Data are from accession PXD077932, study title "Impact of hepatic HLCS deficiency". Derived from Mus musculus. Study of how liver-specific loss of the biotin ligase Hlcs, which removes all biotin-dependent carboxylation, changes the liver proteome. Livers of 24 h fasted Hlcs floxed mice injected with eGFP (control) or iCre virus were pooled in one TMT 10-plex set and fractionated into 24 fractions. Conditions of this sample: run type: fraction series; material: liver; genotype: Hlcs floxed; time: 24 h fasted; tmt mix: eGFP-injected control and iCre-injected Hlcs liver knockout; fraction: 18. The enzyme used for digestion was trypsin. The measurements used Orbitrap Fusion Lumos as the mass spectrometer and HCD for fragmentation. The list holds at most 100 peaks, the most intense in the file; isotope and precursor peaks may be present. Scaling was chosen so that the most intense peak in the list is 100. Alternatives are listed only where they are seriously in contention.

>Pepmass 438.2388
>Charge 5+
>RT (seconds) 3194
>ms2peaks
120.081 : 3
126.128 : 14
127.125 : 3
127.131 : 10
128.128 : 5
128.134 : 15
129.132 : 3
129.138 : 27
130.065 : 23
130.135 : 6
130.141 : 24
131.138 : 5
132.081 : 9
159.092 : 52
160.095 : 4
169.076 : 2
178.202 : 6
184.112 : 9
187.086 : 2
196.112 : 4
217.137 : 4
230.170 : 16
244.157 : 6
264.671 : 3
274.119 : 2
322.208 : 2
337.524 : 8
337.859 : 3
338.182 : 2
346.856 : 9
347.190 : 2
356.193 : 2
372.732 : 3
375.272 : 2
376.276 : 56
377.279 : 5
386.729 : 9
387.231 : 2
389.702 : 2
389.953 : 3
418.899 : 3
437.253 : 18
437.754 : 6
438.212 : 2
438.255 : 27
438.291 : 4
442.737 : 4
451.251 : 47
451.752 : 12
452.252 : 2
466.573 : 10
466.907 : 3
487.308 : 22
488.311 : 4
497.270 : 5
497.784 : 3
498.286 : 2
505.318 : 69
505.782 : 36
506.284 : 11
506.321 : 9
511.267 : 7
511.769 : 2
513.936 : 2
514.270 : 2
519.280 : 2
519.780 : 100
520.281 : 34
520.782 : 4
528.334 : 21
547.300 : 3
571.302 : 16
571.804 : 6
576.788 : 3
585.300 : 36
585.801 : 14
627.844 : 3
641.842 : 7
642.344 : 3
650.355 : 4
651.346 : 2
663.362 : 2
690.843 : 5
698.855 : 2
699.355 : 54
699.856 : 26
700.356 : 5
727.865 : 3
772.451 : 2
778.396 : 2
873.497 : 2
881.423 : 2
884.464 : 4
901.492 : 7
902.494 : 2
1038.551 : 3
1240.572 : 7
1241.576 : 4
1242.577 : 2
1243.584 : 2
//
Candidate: RK(+229.16)EEEHMIDWVEK(+229.16), 0.99
Modified residues: a TMT 6/10/11-plex tag on K2 and a TMT 6/10/11-plex tag on K13
Chemical formula: C91[13C]8H157N23[15N]2O28S
Theoretical neutral mass: 2186.1560 Da
Share of listed intensity explained: 72%
Cleavages seen: 9 of 12
Protein's organism: Mus musculus
Precursor neutral mass: 2186.158 Da
Interpreted peaks: y1 at 376.276 | y2 at 505.318 | b3(2+) at 322.208 | b4 at 772.451 | b4(2+) at 386.729 | b5 at 901.492 | b5(2+) at 451.251 | b6 at 1038.551 | b6(2+) at 519.780 | b6(3+) at 346.856 | b7(2+) at 585.300 | b8(2+) at 641.842 | b9(2+) at 699.355 | b9(3+) at 466.573 | y2-H2O at 487.308 | y2-H2O(2+) at 244.157 | b5-NH3 at 884.464 | b5-NH3(2+) at 442.737 | b6-NH3(2+) at 511.267 | b7-NH3(2+) at 576.788 | b9-NH3(2+) at 690.843 | a5 at 873.497 | W immonium at 159.092 | intact tag at 230.170 | reporter ion at 126.128 | reporter ion at 127.125 | reporter ion at 127.131 | reporter ion at 128.128 | reporter ion at 128.134 | reporter ion at 129.132 | reporter ion at 129.138 | reporter ion at 130.135 | reporter ion at 130.141 | reporter ion at 131.138 | W immonium iso1 at 160.095 | b6(3+) iso1 at 347.190 | y1 iso1 at 377.279 | b4(2+) iso1 at 387.231 | b5(2+) iso1 at 451.752 | b5(2+) iso2 at 452.252 | b9(3+) iso1 at 466.907 | y2-H2O iso1 at 488.311 | y2 iso1 at 506.321 | b6-NH3(2+) iso1 at 511.769 | b6(2+) iso1 at 520.281 | b6(2+) iso2 at 520.782 | b7(2+) iso1 at 585.801 | b8(2+) iso1 at 642.344 | b9(2+) iso1 at 699.856 | b9(2+) iso2 at 700.356 | b5 iso1 at 902.494